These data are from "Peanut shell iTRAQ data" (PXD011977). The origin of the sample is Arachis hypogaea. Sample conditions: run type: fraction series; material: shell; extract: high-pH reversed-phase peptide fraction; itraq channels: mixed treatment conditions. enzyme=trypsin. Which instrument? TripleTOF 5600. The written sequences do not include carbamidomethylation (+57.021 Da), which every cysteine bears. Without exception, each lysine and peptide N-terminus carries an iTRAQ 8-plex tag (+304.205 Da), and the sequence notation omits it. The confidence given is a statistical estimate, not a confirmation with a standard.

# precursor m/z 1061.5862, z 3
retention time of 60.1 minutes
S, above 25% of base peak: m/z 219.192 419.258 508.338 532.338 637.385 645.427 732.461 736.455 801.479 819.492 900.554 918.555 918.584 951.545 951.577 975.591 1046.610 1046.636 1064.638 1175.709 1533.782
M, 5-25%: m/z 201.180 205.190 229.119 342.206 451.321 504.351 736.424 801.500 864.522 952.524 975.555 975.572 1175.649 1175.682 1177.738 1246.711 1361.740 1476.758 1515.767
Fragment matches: internal ID at 229.119, internal IDL at 342.206, b1 at 419.258, y1 at 451.321, a2 at 504.351, y2 at 508.338, b2 at 532.338, y3 at 637.385, b3 at 645.427, b4 at 732.461, y4 at 736.455, b5-H2O at 801.479, b5 at 819.492, y5 at 864.522, b6-H2O at 900.554, b6 at 918.555, y6 at 951.545, b7 at 975.572, b8 at 1046.610, y7 at 1064.638, b9 at 1175.649, y8 at 1177.738, b10 at 1246.711, b11 at 1361.740, b12 at 1476.758, b13-H2O at 1515.767, b13 at 1533.782
Proposed sequence: NILSSVGAEADDGMIDLLLSQVEGK (prob. 0.99)
PTMs: only the fixed ones
Precursor error: +11.5 ppm
Share of listed intensity explained: 75%
Cleavages seen: 21 of 24
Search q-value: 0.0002
Source protein: 60S acidic ribosomal protein (Ahy_A01g004004, A0A445EUK7)
Location: 25-49
Precursor neutral mass: 3181.737 Da